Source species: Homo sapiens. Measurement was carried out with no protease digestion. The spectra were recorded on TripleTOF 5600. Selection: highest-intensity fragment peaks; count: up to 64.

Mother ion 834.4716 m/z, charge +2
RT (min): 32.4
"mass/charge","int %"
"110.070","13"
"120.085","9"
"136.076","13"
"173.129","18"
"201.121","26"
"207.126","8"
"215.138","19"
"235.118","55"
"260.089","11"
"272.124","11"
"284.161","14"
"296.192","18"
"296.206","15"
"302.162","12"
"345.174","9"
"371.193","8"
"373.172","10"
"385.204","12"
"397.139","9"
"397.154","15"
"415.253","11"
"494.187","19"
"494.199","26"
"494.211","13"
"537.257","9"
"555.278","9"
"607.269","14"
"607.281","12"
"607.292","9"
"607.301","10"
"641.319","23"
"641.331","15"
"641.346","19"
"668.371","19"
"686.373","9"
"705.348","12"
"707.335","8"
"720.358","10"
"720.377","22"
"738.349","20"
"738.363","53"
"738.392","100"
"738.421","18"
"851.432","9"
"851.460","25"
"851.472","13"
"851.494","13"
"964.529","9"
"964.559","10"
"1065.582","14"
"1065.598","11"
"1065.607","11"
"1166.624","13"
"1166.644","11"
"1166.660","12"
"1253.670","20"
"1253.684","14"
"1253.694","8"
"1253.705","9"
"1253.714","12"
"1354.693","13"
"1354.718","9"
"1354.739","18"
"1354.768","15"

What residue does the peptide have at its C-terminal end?
Leucine or isoleucine [L/I].

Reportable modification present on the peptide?
Negative.

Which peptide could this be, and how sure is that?
ISITSTTLLPHSGDII
Match probability: 0.99

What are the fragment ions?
{"110.070": "imm. H", "173.129": "a2", "201.121": "b2", "260.089": "int(SGD)", "296.192": "b3-18", "373.172": "int(SGDI)", "415.253": "b4", "494.199": "int(PHSGD)", "607.281": "int(PHSGDI)", "641.331": "y6", "686.373": "b7-18", "720.377": "y7-18", "738.392": "y7", "851.460": "y8", "964.559": "y9", "1065.598": "y10", "1166.644": "y11", "1253.670": "y12", "1354.718": "y13"}

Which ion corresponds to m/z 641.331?
The signal at m/z 641.331 is annotated y6: the last 6 residues (HSGDII), charge 1+.

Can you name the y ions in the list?
y6, y7, y8, y9, y10, y11, y12 and y13.